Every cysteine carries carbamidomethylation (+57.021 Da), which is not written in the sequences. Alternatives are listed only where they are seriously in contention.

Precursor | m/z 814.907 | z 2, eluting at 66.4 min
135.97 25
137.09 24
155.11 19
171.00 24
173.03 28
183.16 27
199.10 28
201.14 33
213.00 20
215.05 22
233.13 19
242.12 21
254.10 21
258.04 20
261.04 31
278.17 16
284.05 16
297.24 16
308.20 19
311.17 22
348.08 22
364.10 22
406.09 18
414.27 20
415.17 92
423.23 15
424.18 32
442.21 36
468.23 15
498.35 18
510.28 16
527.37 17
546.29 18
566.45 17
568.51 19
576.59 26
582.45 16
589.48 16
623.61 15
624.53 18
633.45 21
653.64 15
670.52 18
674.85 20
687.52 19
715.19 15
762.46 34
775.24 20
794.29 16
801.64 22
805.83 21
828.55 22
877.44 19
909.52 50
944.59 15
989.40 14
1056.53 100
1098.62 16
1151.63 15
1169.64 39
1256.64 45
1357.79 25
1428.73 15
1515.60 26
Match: ISATSIFFESMPYK[Label:13C(6)15N(2)]
Match confidence: near certain
Modified residues: a heavy SILAC label on K14
Elemental formula: C70[13C]6H113N13[15N]2O22S
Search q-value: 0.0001
Measured neutral mass: 1627.799 Da
Residues the ladder does not order: P12-Y13
Peak assignments:
ion	m/z
y1	155.11
y3	415.17
y4	546.29
y5	633.45
y6	762.46
y7	909.52
y8	1056.53
y9	1169.64
y10	1256.64
y11	1357.79
y12	1428.73
y12++	715.19
y13	1515.60
b2	201.14
y9-H2O	1151.63
b2-H2O	183.16
b3-H2O	254.10
b5-H2O	442.21
a2	173.03
prec-H2O++	805.83
Y immonium	135.97

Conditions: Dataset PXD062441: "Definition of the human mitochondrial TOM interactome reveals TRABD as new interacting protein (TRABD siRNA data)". Species of origin: Homo sapiens. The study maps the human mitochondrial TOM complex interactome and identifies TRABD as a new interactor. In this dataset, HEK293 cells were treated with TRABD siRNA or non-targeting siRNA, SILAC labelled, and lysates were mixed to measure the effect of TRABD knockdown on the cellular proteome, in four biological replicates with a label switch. Sample details: strain: HEK293 Flp-In T-REx; material: whole cell lysate; medium: SILAC DMEM high glucose with 10% dialyzed FBS; time: 72 h after siRNA transfection; silac mix: TRABD siRNA versus non-targeting siRNA. The digestion used trypsin. Note that the data were acquired on Orbitrap Ascend with HCD fragmentation. Low-resolution MS/MS; allow 0.5 m/z on fragment masses.